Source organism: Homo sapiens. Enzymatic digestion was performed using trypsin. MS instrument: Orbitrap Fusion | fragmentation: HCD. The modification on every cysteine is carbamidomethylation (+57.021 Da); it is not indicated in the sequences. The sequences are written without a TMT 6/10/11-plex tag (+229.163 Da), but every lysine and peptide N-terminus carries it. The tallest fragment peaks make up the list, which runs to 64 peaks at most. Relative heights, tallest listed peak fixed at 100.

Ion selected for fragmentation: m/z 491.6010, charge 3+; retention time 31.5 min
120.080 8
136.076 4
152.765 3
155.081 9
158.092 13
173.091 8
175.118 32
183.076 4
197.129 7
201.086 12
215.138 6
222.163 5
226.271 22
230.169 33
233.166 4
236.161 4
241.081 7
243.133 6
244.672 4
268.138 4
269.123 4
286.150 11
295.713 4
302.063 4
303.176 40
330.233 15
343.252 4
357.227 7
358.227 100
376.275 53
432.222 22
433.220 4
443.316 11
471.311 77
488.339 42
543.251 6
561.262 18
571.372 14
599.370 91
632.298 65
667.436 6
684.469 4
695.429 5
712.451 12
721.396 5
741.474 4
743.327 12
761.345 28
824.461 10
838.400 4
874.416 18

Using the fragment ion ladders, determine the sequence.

The precursor at m/z 491.6010 with charge 3+ has a neutral mass of 1471.781 Da.

y ions in order from the C-terminus, measured from water plus a proton (19.018):
y1 175.118: +156.100 = R
y2 303.176: +128.058 = Q
y3 432.222: +129.046 = E
y4 561.262: +129.040 = E
y5 632.298: +71.036 = A
y6 761.345: +129.047 = E
y7 874.416: +113.071 = L/I
Step from the final y ion to the whole peptide (MH+): 598.37 = an unread stretch

b ladder as read from the N-terminus, with a proton (1.007) as the base:
b1 358.227: +357.220 = Q with the terminal +229.16
b2 471.311: +113.084 = L/I
b3 599.370: +128.059 = Q
b4 712.451: +113.081 = L/I

QLQLEAEEQR is the matched peptide, and its calculated mass is 1471.783 Da. Caveat: nothing in these steps tells L from I.

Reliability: almost certain
Fragment ions:
* 158.092 = y1-NH3
* 173.091 = internal-EA-CO
* 175.118 = y1
* 183.076 = internal-EA-H2O
* 201.086 = internal-EA
* 215.138 = internal-LE-CO
* 230.169 = cleaved tag
* 243.133 = internal-LE
* 286.150 = y2-NH3
* 303.176 = y2
* 330.233 = a1
* 358.227 = b1
* 432.222 = y3
* 443.316 = a2
* 471.311 = b2
* 543.251 = y4-H2O
* 561.262 = y4
* 571.372 = a3
* 599.370 = b3
* 632.298 = y5
* 695.429 = b4-NH3
* 712.451 = b4
* 743.327 = y6-H2O
* 761.345 = y6
* 824.461 = b5-NH3
* 874.416 = y7